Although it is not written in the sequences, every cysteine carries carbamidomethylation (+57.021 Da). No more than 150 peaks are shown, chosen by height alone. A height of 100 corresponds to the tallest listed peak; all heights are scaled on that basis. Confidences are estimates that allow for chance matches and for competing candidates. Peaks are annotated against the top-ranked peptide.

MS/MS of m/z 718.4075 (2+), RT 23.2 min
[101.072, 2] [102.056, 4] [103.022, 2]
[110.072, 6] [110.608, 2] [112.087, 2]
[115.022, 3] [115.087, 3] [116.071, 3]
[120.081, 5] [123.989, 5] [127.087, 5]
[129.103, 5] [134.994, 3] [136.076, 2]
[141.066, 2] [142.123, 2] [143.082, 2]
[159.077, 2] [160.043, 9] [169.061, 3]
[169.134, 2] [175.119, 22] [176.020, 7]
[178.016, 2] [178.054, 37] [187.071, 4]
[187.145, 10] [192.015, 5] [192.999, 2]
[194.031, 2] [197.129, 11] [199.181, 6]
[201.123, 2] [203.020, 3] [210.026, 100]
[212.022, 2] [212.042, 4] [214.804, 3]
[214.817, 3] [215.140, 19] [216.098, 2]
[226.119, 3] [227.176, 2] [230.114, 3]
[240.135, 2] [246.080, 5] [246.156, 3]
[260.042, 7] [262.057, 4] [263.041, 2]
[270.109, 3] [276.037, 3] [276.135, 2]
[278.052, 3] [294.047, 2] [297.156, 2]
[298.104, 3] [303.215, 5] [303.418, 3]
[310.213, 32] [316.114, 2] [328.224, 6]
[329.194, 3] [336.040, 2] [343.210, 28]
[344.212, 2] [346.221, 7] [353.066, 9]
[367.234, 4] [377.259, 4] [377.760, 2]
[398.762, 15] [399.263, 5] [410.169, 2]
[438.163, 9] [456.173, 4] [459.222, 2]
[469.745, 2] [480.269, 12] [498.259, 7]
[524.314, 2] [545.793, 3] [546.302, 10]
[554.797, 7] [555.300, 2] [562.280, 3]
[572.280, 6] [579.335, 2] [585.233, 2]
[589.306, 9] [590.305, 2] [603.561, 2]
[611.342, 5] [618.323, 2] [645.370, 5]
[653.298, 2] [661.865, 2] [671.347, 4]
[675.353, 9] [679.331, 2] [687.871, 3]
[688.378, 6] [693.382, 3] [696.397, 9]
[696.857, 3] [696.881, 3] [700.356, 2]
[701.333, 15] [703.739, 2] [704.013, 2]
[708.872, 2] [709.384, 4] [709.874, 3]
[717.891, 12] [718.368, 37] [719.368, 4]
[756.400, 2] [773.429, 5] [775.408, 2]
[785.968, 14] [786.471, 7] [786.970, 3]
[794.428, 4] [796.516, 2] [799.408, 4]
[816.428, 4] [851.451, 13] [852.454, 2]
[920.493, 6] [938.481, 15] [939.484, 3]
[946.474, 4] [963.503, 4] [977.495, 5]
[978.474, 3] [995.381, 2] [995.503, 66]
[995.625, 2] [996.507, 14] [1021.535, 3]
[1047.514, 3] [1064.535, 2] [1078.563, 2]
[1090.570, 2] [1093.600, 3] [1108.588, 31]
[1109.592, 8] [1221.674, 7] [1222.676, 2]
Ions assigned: y1 +R (175.119); y2 +A (246.156); y3 +P (343.210); y4 +H (480.269); y5 +V (579.335); y6 +N (693.382); y7 +T (794.428); y8 +G (851.451); y9 +S (938.481); y9++ (469.745); y10 +G (995.503); y10++ (498.259); y11 +L (1108.588); y11++ (554.797); y12 +I (1221.674); y12++ (611.342); y13++ +T (661.865); b2 +LT (215.140); b3 +I (328.224); b11 (1093.600); y10-H2O (977.495); y10-NH3 (978.474); y11-H2O (1090.570); y11-H2O++ (545.793); b2-H2O (197.129); b3-H2O (310.213); a2 (187.145); int(GT-H2O) (141.066); int(GT) (159.077); int(IL-CO) (199.181); int(TN) (216.098); int(IL) (227.176); immonium H (110.072); immonium R-NH3 (112.087); y3 isotope (344.212); y11++ isotope (555.300); y8 isotope (852.454); y9 isotope (939.484); y10 isotope (996.507); y11 isotope (1109.592); y12 isotope (1222.676)
Interpretation: LTILGSGTNVHPAR (prob. 99%)
PTMs: none; Chemical formula: C62H106N20O19; Theoretical neutral mass: 1434.7943 Da; Error: +4.3 ppm; Backbone bonds with an ion: 13 of 13; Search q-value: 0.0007; Protein: Putative Ribonuclease Z (NITINOP_1214, A0A0S4KS85); Position in protein: 3-16

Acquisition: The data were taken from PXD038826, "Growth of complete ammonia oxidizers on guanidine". Sample from Candidatus Nitrospira inopinata. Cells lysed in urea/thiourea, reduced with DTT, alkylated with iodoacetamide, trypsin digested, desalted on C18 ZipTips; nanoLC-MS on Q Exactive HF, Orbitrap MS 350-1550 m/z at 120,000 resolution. The proteins were cleaved with trypsin. Acquisition details: instrument Q Exactive HF, fragmentation HCD.